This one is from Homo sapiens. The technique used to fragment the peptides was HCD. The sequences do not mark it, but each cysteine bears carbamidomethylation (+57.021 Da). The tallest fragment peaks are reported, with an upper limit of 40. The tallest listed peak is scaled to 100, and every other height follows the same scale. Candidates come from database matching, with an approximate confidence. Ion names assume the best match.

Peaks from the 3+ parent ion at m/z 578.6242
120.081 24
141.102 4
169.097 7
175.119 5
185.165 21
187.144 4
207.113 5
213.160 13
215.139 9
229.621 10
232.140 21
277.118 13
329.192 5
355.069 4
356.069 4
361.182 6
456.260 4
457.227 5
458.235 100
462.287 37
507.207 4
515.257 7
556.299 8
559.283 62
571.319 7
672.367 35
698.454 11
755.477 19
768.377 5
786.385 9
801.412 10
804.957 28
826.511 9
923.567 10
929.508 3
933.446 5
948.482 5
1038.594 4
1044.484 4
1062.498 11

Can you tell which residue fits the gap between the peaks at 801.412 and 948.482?
Here the gap is 147.070, a match for phenylalanine (F) with its residue mass of 147.068.

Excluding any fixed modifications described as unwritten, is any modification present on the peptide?
None to report.

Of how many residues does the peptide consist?
Residue count: 15.

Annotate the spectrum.
* 175.119 = y1
* 232.140 = y2
* 361.182 = y3
* 458.235 = y4
* 229.621 = y4^2
* 559.283 = y5
* 672.367 = y6
* 801.412 = y7
* 948.482 = y8
* 213.160 = b2
* 457.227 = b4
* 556.299 = b5
* 786.385 = b7
* 1062.498 = b9
* 768.377 = b7-H2O
* 1044.484 = b9-H2O
* 185.165 = a2
* 187.144 = int. IT-CO
* 215.139 = int. IT
* 277.118 = int. EF
* 507.207 = int. TEFE
* 120.081 = immonium F

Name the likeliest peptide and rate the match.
{"VLEDVTEFEITPEGR": "almost certain, 99%"}

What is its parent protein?
U6 snRNA-associated Sm-like protein LSm5 (LSM5, Q9Y4Y9), residues 50 to 64.

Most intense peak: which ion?
The signal at m/z 458.235 is annotated y4: the last 4 residues (PEGR), charge 1+.

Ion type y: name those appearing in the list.
y1, y2, y3, y4, y5, y6, y7 and y8.